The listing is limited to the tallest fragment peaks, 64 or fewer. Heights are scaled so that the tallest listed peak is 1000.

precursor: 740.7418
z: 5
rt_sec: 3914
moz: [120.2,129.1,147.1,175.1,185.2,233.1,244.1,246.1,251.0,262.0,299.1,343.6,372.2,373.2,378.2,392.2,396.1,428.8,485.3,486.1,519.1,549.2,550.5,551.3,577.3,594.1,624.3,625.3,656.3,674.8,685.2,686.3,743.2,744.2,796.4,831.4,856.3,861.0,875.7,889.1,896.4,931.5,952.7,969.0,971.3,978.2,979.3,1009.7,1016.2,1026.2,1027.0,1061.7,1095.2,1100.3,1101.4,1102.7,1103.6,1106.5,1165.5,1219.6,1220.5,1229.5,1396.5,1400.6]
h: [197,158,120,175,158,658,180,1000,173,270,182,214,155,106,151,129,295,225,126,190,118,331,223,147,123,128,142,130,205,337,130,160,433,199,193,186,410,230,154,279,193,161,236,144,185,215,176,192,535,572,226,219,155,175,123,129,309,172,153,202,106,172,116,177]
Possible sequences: {"FLEEHPGGEEVLREQAGGDATETFEDIGHSTDAR": "90%"}
Modified residues: none
Bond coverage: 14 of 33
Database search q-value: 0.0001
Order not shown by the fragments: F1-E4, P6-D19, T21-E22, S30-D32
Matched peaks: 246.1 = y2, 233.1 = a2, 1026.2 = b19++, 743.2 = y7, 856.3 = y8, 674.8 = y12++, 549.2 = y5, 1103.6 = y21++ or b21-NH3++, 428.8 = y8++, 1061.7 = b20++, 343.6 = y6++, 656.3 = b5, 744.2 = y7 isotope, 486.1 = y9++, 971.3 = y9, 175.1 = y1, 1100.3 = y10, 1229.5 = y11-H2O or y23-H2O++, 686.3 = y6, 624.3 = y11++, 1101.4 = y10 isotope, 519.1 = b4

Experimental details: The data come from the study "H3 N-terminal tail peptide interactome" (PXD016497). The sample was taken from Xenopus laevis. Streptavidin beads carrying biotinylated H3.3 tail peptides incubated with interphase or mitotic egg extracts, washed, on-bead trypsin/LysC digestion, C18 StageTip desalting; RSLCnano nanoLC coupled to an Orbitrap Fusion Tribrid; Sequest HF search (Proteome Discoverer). The sample: material: egg extract; extract: biotinylated H3.3 N-terminal tail peptide pull-down, streptavidin beads. The proteins underwent trypsin digestion. Fragmentation | HCD. The fragment scans are low resolution (about ±0.5 m/z).